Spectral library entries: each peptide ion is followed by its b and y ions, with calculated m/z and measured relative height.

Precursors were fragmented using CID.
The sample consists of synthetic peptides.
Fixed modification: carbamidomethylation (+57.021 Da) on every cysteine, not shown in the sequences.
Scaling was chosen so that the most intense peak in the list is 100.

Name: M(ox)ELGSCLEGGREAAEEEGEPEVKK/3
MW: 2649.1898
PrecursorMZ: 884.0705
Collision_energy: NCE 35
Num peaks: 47
277.085 3 b2
300.689 4 y5²⁺
374.276 2 y3
390.169 9 b3
447.191 1 b4
522.764 2 y9²⁺
534.223 1 b5
587.285 2 y10²⁺
600.372 17 y5
603.766 2 b11²⁺
622.804 2 y11²⁺
658.322 3 y12²⁺
668.287 2 b12²⁺
694.253 3 b6
703.806 4 b13²⁺
729.414 2 y6
739.324 3 b14²⁺
786.436 19 y7
800.894 4 y14²⁺
803.845 4 b15²⁺
807.338 2 b7
829.405 5 y15²⁺
857.916 30 y16²⁺
868.367 6 b16²⁺
915.478 9 y8
922.437 14 y17²⁺
932.888 7 b17²⁺
936.380 4 b8
961.399 2 b18²⁺
978.979 11 y18²⁺
993.402 4 b9
1025.920 15 b19²⁺
1044.521 10 y9
1050.423 4 b10
1058.994 11 y19²⁺
1102.510 20 y20²⁺
1131.021 100 y21²⁺
1138.968 2 b21²⁺
1173.563 7 y10
1187.563 62 y22²⁺
1188.502 30 b22²⁺
1206.524 2 b11
1244.600 7 y11
1252.084 6 y23²⁺
1315.638 3 y12
1406.604 2 b13
1477.641 2 b14

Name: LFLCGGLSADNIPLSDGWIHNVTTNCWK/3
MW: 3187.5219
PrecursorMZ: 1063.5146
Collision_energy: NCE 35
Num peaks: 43
374.244 1 b3
493.223 2 y3
534.274 2 b4
580.269 1 y9²⁺
607.266 2 y4
636.811 1 y10²⁺
648.317 5 b6
708.313 2 y5
729.851 1 y11²⁺
758.362 13 y12²⁺
761.401 9 b7
809.361 6 y6
815.875 4 y13²⁺
848.433 3 b8
859.391 6 y14²⁺
908.429 2 y7
915.933 4 y15²⁺
919.471 4 b9
964.460 97 y16²⁺
1021.002 14 y17²⁺
1022.472 11 y8
1034.498 5 b10
1078.023 12 y18²⁺
1135.537 29 y19²⁺
1141.057 2 b21²⁺
1148.541 4 b11
1159.531 6 y9
1171.055 43 y20²⁺
1190.591 2 b22²⁺
1214.571 100 y21²⁺
1261.625 16 b12
1271.113 17 y22²⁺
1272.615 9 y10
1291.639 2 b24²⁺
1299.624 21 y23²⁺
1328.135 61 y24²⁺
1408.150 39 y25²⁺
1428.676 1 b26²⁺
1464.692 17 y26²⁺
1471.761 2 b14
1515.716 7 y12
1673.820 2 b16
1927.912 2 y16

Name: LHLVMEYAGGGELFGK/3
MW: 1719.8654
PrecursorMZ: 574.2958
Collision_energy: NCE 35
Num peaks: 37
204.134 7 y2
251.150 1 b2
297.168 2 y5²⁺
325.679 2 y6²⁺
351.203 11 y3
354.190 4 y7²⁺
362.197 2 b6²⁺
364.234 1 b3
382.701 20 y8²⁺
418.219 18 y9²⁺
443.728 28 b7²⁺
463.303 3 b4
464.287 9 y4
479.247 100 b8²⁺
499.751 20 y10²⁺
507.758 28 b9²⁺
536.268 27 b10²⁺
564.272 9 y11²⁺
564.779 45 b11²⁺
593.329 7 y5
594.343 6 b5
629.300 12 b12²⁺
650.351 19 y6
679.326 2 y13²⁺
685.842 11 b13²⁺
707.372 35 y7
723.386 16 b6
735.869 3 y14²⁺
759.376 35 b14²⁺
764.394 92 y8
787.887 5 b15²⁺
804.398 6 y15²⁺
835.431 10 y9
886.449 23 b7
957.486 8 b8
998.494 1 y10
1014.508 2 b9

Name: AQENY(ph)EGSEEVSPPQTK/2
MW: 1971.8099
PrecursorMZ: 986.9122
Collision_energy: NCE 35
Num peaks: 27
376.219 1 y3
443.188 4 b4
473.272 8 y4
570.325 100 y5
657.357 79 y6
686.218 10 b5
756.425 11 y7
815.261 8 b6
822.843 2 y14²⁺
872.282 4 b7
885.468 20 y8
887.364 5 y15²⁺
951.394 3 y16²⁺
959.314 3 b8
1014.510 7 y9
1088.357 7 b9
1101.542 6 y10
1158.564 23 y11
1217.399 7 b10
1287.606 17 y12
1316.468 44 b11
1403.500 46 b12
1500.553 1 b13
1530.636 5 y13
1644.679 4 y14
1725.664 2 b15
1826.712 2 b16

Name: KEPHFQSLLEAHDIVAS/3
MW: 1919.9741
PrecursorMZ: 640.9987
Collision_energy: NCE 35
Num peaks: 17
258.145 2 b2
276.155 1 y3
484.253 3 b8²⁺
534.290 3 y10²⁺
540.795 5 b9²⁺
605.317 4 b10²⁺
709.365 1 b12²⁺
712.362 1 y7
766.878 2 b13²⁺
767.383 1 b6
823.420 36 b14²⁺
832.426 10 y15²⁺
841.405 2 y8
872.954 100 b15²⁺
896.947 18 y16²⁺
908.473 58 b16²⁺
954.489 1 y9

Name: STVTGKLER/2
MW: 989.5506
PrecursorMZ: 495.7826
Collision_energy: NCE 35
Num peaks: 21
175.119 9 y1
189.087 10 b2
273.174 2 y4²⁺
287.663 3 b6²⁺
288.155 3 b3
301.685 5 y5²⁺
304.162 8 y2
344.205 2 b7²⁺
352.208 33 y6²⁺
389.203 10 b4
401.743 73 y7²⁺
417.246 28 y3
446.225 2 b5
452.267 15 y8²⁺
545.341 15 y4
574.320 2 b6
602.362 76 y5
687.404 4 b7
703.410 100 y6
802.478 29 y7
816.446 8 b8

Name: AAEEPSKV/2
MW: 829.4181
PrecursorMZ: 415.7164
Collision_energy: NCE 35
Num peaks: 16
143.081 32 b2
215.637 21 y4²⁺
246.181 8 y2
272.124 19 b3
333.213 4 y3
344.679 44 y6²⁺
357.177 10 b7²⁺
380.198 9 y7²⁺
401.167 54 b4
430.266 100 y4
498.219 1 b5
559.309 46 y5
585.251 8 b6
688.351 83 y6
713.346 37 b7
759.388 5 y7

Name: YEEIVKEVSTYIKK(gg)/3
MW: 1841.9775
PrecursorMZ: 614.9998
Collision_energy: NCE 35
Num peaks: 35
261.156 13 y1
293.113 15 b2
333.203 11 y4²⁺
381.705 3 b6²⁺
383.727 15 y5²⁺
389.251 17 y2
422.156 9 b3
427.243 5 y6²⁺
446.227 2 b7²⁺
476.777 4 y7²⁺
495.761 24 b8²⁺
502.335 41 y3
535.240 27 b4
539.277 18 b9²⁺
541.298 17 y8²⁺
589.801 34 b10²⁺
605.346 56 y9²⁺
634.308 18 b5
654.880 26 y10²⁺
665.398 30 y4
671.332 7 b11²⁺
711.422 14 y11²⁺
727.874 13 b12²⁺
762.403 3 b6
766.446 38 y5
775.943 100 y12²⁺
791.922 14 b13²⁺
840.464 19 y13²⁺
853.478 16 y6
891.446 6 b7
952.546 1 y7
990.514 8 b8
1077.546 5 b9
1081.589 6 y8
1178.594 2 b10